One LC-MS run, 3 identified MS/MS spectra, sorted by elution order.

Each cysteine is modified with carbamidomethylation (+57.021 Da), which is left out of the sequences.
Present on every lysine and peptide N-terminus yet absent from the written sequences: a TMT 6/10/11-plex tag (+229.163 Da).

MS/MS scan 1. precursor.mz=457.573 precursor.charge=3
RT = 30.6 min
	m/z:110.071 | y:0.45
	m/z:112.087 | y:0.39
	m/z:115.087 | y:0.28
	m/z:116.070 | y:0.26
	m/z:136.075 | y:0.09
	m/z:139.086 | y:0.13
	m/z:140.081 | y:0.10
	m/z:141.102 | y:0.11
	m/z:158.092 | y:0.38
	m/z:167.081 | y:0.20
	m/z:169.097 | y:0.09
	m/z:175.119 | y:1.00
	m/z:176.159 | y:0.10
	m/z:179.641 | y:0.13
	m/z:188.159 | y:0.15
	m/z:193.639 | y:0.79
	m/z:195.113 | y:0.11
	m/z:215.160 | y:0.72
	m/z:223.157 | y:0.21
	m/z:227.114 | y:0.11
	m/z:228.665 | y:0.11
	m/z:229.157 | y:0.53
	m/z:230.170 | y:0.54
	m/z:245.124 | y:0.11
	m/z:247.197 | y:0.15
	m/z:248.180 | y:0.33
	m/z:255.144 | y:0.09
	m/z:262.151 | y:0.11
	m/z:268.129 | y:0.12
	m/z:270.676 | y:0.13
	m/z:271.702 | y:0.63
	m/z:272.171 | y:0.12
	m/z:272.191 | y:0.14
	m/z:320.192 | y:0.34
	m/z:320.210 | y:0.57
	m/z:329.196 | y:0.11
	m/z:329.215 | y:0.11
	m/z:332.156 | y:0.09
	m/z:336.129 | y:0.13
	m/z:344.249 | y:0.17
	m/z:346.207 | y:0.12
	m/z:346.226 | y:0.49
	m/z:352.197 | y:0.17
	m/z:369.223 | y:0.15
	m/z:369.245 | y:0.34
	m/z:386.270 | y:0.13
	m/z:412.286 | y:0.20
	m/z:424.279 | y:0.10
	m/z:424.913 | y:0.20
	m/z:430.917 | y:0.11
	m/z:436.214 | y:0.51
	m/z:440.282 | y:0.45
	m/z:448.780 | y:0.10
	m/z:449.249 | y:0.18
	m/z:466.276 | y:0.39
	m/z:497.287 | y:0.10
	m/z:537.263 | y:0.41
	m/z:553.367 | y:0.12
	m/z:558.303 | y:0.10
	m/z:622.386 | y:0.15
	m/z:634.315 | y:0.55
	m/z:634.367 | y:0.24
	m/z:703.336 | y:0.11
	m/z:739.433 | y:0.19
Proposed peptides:
- RAIS[Phospho]PTSSSR 99%
Bond coverage: 7 of 9
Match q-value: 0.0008
Order not fixed by the main ion series: I3-S4
Peak labels:
	m/z:110.071 | y:0.45 | id:?
	m/z:112.087 | y:0.39 | id:immonium R-17
	m/z:115.087 | y:0.28 | id:?
	m/z:116.070 | y:0.26 | id:?
	m/z:136.075 | y:0.09 | id:?
	m/z:139.086 | y:0.13 | id:?
	m/z:140.081 | y:0.10 | id:?
	m/z:141.102 | y:0.11 | id:?
	m/z:158.092 | y:0.38 | id:y1-17
	m/z:167.081 | y:0.20 | id:?
	m/z:169.097 | y:0.09 | id:?
	m/z:175.119 | y:1.00 | id:y1
	m/z:176.159 | y:0.10 | id:?
	m/z:179.641 | y:0.13 | id:?
	m/z:188.159 | y:0.15 | id:?
	m/z:193.639 | y:0.79 | id:b1(2+)
	m/z:195.113 | y:0.11 | id:?
	m/z:215.160 | y:0.72 | id:?
	m/z:223.157 | y:0.21 | id:?
	m/z:227.114 | y:0.11 | id:?
	m/z:228.665 | y:0.11 | id:?
	m/z:229.157 | y:0.53 | id:b2(2+)
	m/z:230.170 | y:0.54 | id:cleaved tag
	m/z:245.124 | y:0.11 | id:y2-17
	m/z:247.197 | y:0.15 | id:?
	m/z:248.180 | y:0.33 | id:?
	m/z:255.144 | y:0.09 | id:?
	m/z:262.151 | y:0.11 | id:y2
	m/z:268.129 | y:0.12 | id:?
	m/z:270.676 | y:0.13 | id:?
	m/z:271.702 | y:0.63 | id:?
	m/z:272.171 | y:0.12 | id:?
	m/z:272.191 | y:0.14 | id:?
	m/z:320.192 | y:0.34 | id:?
	m/z:320.210 | y:0.57 | id:b4-98(2+)
	m/z:329.196 | y:0.11 | id:?
	m/z:329.215 | y:0.11 | id:?
	m/z:332.156 | y:0.09 | id:y3-17
	m/z:336.129 | y:0.13 | id:?
	m/z:344.249 | y:0.17 | id:?
	m/z:346.207 | y:0.12 | id:?
	m/z:346.226 | y:0.49 | id:?
	m/z:352.197 | y:0.17 | id:?
	m/z:369.223 | y:0.15 | id:?
	m/z:369.245 | y:0.34 | id:?
	m/z:386.270 | y:0.13 | id:b1
	m/z:412.286 | y:0.20 | id:?
	m/z:424.279 | y:0.10 | id:?
	m/z:424.913 | y:0.20 | id:precursor-98(3+)
	m/z:430.917 | y:0.11 | id:?
	m/z:436.214 | y:0.51 | id:y4
	m/z:440.282 | y:0.45 | id:b2-17
	m/z:448.780 | y:0.10 | id:?
	m/z:449.249 | y:0.18 | id:?
	m/z:466.276 | y:0.39 | id:?
	m/z:497.287 | y:0.10 | id:?
	m/z:537.263 | y:0.41 | id:y5
	m/z:553.367 | y:0.12 | id:b3-17
	m/z:558.303 | y:0.10 | id:?
	m/z:622.386 | y:0.15 | id:?
	m/z:634.315 | y:0.55 | id:y6
	m/z:634.367 | y:0.24 | id:?
	m/z:703.336 | y:0.11 | id:y7-98
	m/z:739.433 | y:0.19 | id:?

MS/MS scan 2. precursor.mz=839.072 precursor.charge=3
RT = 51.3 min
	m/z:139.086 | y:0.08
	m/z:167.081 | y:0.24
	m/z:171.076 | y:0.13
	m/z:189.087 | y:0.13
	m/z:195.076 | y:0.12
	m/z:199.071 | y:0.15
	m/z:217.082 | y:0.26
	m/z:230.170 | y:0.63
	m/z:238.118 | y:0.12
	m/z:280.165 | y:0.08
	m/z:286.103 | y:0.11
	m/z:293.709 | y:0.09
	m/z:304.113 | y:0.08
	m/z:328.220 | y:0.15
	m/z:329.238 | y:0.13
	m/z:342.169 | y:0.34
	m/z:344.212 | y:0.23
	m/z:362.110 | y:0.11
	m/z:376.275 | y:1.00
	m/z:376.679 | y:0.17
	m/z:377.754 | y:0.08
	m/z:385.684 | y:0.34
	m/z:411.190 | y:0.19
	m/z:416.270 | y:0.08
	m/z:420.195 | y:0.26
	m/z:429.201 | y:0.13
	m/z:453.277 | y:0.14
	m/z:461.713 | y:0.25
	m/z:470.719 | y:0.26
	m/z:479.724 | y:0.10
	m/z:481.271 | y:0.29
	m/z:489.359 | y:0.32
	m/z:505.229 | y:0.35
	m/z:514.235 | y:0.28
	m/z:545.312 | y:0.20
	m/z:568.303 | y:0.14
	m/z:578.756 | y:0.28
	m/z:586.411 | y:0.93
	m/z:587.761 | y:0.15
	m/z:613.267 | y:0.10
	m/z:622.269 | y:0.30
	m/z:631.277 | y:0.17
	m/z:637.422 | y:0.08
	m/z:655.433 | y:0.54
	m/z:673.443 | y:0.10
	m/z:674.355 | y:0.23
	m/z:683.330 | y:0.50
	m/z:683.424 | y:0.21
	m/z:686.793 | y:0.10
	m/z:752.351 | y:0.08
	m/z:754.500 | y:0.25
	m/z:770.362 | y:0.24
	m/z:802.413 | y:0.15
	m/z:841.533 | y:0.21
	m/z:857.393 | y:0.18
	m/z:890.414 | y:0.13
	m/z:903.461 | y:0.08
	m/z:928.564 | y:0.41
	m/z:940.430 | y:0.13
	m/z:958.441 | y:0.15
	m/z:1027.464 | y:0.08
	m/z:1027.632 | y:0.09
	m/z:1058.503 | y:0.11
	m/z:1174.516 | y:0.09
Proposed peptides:
- NHSDSSTSESEVSSVS[Phospho]PLK 98%
Bond coverage: 12 of 18
Order not fixed by the main ion series: S8-E9, E11-S16
Peak labels:
	m/z:139.086 | y:0.08 | id:?
	m/z:167.081 | y:0.24 | id:?
	m/z:171.076 | y:0.13 | id:int. ST-18
	m/z:189.087 | y:0.13 | id:int. ST
	m/z:195.076 | y:0.12 | id:?
	m/z:199.071 | y:0.15 | id:int. SE-18
	m/z:217.082 | y:0.26 | id:int. SE
	m/z:230.170 | y:0.63 | id:cleaved tag
	m/z:238.118 | y:0.12 | id:?
	m/z:280.165 | y:0.08 | id:?
	m/z:286.103 | y:0.11 | id:int. SES-18
	m/z:293.709 | y:0.09 | id:y3(2+)
	m/z:304.113 | y:0.08 | id:int. SES
	m/z:328.220 | y:0.15 | id:y4-98(2+)
	m/z:329.238 | y:0.13 | id:?
	m/z:342.169 | y:0.34 | id:b4(2+)
	m/z:344.212 | y:0.23 | id:b1
	m/z:362.110 | y:0.11 | id:?
	m/z:376.275 | y:1.00 | id:y1
	m/z:376.679 | y:0.17 | id:b5-18(2+)
	m/z:377.754 | y:0.08 | id:y5-98(2+)
	m/z:385.684 | y:0.34 | id:b5(2+)
	m/z:411.190 | y:0.19 | id:?
	m/z:416.270 | y:0.08 | id:?
	m/z:420.195 | y:0.26 | id:b6-18(2+)
	m/z:429.201 | y:0.13 | id:b6(2+)
	m/z:453.277 | y:0.14 | id:a2
	m/z:461.713 | y:0.25 | id:?
	m/z:470.719 | y:0.26 | id:b7-18(2+)
	m/z:479.724 | y:0.10 | id:b7(2+)
	m/z:481.271 | y:0.29 | id:b2
	m/z:489.359 | y:0.32 | id:y2
	m/z:505.229 | y:0.35 | id:?
	m/z:514.235 | y:0.28 | id:b8-18(2+)
	m/z:545.312 | y:0.20 | id:?
	m/z:568.303 | y:0.14 | id:b3
	m/z:578.756 | y:0.28 | id:b9-18(2+)
	m/z:586.411 | y:0.93 | id:y3
	m/z:587.761 | y:0.15 | id:b9(2+)
	m/z:613.267 | y:0.10 | id:?
	m/z:622.269 | y:0.30 | id:b10-18(2+)
	m/z:631.277 | y:0.17 | id:b10(2+)
	m/z:637.422 | y:0.08 | id:?
	m/z:655.433 | y:0.54 | id:y4-98
	m/z:673.443 | y:0.10 | id:?
	m/z:674.355 | y:0.23 | id:?
	m/z:683.330 | y:0.50 | id:b4
	m/z:683.424 | y:0.21 | id:?
	m/z:686.793 | y:0.10 | id:b11-18(2+)
	m/z:752.351 | y:0.08 | id:b5-18
	m/z:754.500 | y:0.25 | id:y5-98
	m/z:770.362 | y:0.24 | id:b5
	m/z:802.413 | y:0.15 | id:?
	m/z:841.533 | y:0.21 | id:y6-98
	m/z:857.393 | y:0.18 | id:b6
	m/z:890.414 | y:0.13 | id:?
	m/z:903.461 | y:0.08 | id:?
	m/z:928.564 | y:0.41 | id:y7-98
	m/z:940.430 | y:0.13 | id:b7-18
	m/z:958.441 | y:0.15 | id:b7
	m/z:1027.464 | y:0.08 | id:b8-18
	m/z:1027.632 | y:0.09 | id:y8-98
	m/z:1058.503 | y:0.11 | id:?
	m/z:1174.516 | y:0.09 | id:b9

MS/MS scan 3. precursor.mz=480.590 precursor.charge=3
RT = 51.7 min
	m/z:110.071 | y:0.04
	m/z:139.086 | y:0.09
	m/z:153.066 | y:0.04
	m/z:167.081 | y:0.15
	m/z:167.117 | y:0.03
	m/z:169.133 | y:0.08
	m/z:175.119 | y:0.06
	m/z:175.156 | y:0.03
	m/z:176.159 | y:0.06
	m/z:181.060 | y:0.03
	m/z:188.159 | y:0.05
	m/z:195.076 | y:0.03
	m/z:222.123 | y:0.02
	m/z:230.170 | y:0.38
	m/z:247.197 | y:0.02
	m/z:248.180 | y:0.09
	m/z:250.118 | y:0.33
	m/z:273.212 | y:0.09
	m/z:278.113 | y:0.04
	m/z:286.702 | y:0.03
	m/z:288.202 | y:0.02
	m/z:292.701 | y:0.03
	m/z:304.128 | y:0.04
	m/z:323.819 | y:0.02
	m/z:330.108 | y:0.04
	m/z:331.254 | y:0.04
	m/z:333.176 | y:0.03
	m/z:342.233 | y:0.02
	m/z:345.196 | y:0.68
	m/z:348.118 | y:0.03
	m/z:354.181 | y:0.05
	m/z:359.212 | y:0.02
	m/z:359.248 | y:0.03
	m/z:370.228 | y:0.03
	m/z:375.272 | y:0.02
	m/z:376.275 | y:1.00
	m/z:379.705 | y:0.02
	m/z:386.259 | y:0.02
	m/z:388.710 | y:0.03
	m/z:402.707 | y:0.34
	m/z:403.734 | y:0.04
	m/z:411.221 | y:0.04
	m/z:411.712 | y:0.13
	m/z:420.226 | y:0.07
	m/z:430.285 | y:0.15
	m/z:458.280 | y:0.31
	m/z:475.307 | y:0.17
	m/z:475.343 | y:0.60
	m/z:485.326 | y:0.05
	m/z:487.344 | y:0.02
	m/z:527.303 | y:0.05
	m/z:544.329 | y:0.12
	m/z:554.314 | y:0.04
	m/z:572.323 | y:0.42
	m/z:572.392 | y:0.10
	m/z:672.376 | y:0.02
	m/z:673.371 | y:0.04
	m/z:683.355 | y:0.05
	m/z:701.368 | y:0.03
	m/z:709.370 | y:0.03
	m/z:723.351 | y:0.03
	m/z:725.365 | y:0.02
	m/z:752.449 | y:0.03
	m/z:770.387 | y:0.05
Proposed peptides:
- DLNES[Phospho]PVK 99%
Bond coverage: 7 of 7
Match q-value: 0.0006
Order not fixed by the main ion series: none
Peak labels:
	m/z:110.071 | y:0.04 | id:?
	m/z:139.086 | y:0.09 | id:?
	m/z:153.066 | y:0.04 | id:?
	m/z:167.081 | y:0.15 | id:?
	m/z:167.117 | y:0.03 | id:?
	m/z:169.133 | y:0.08 | id:?
	m/z:175.119 | y:0.06 | id:?
	m/z:175.156 | y:0.03 | id:?
	m/z:176.159 | y:0.06 | id:?
	m/z:181.060 | y:0.03 | id:?
	m/z:188.159 | y:0.05 | id:?
	m/z:195.076 | y:0.03 | id:?
	m/z:222.123 | y:0.02 | id:?
	m/z:230.170 | y:0.38 | id:cleaved tag
	m/z:247.197 | y:0.02 | id:?
	m/z:248.180 | y:0.09 | id:?
	m/z:250.118 | y:0.33 | id:?
	m/z:273.212 | y:0.09 | id:?
	m/z:278.113 | y:0.04 | id:?
	m/z:286.702 | y:0.03 | id:y3(2+)
	m/z:288.202 | y:0.02 | id:?
	m/z:292.701 | y:0.03 | id:?
	m/z:304.128 | y:0.04 | id:?
	m/z:323.819 | y:0.02 | id:?
	m/z:330.108 | y:0.04 | id:?
	m/z:331.254 | y:0.04 | id:?
	m/z:333.176 | y:0.03 | id:?
	m/z:342.233 | y:0.02 | id:?
	m/z:345.196 | y:0.68 | id:b1
	m/z:348.118 | y:0.03 | id:?
	m/z:354.181 | y:0.05 | id:?
	m/z:359.212 | y:0.02 | id:?
	m/z:359.248 | y:0.03 | id:y1-17
	m/z:370.228 | y:0.03 | id:?
	m/z:375.272 | y:0.02 | id:?
	m/z:376.275 | y:1.00 | id:y1
	m/z:379.705 | y:0.02 | id:?
	m/z:386.259 | y:0.02 | id:?
	m/z:388.710 | y:0.03 | id:?
	m/z:402.707 | y:0.34 | id:?
	m/z:403.734 | y:0.04 | id:?
	m/z:411.221 | y:0.04 | id:?
	m/z:411.712 | y:0.13 | id:?
	m/z:420.226 | y:0.07 | id:?
	m/z:430.285 | y:0.15 | id:a2
	m/z:458.280 | y:0.31 | id:b2
	m/z:475.307 | y:0.17 | id:?
	m/z:475.343 | y:0.60 | id:y2
	m/z:485.326 | y:0.05 | id:?
	m/z:487.344 | y:0.02 | id:?
	m/z:527.303 | y:0.05 | id:?
	m/z:544.329 | y:0.12 | id:a3
	m/z:554.314 | y:0.04 | id:b3-18
	m/z:572.323 | y:0.42 | id:b3
	m/z:572.392 | y:0.10 | id:y3
	m/z:672.376 | y:0.02 | id:?
	m/z:673.371 | y:0.04 | id:a4
	m/z:683.355 | y:0.05 | id:b4-18
	m/z:701.368 | y:0.03 | id:b4
	m/z:709.370 | y:0.03 | id:?
	m/z:723.351 | y:0.03 | id:?
	m/z:725.365 | y:0.02 | id:?
	m/z:752.449 | y:0.03 | id:?
	m/z:770.387 | y:0.05 | id:b5-98

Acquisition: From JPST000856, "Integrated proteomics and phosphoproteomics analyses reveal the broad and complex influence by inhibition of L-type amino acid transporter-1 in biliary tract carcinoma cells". Sample from Homo sapiens. enzyme=trypsin. These spectra were measured on Q Exactive.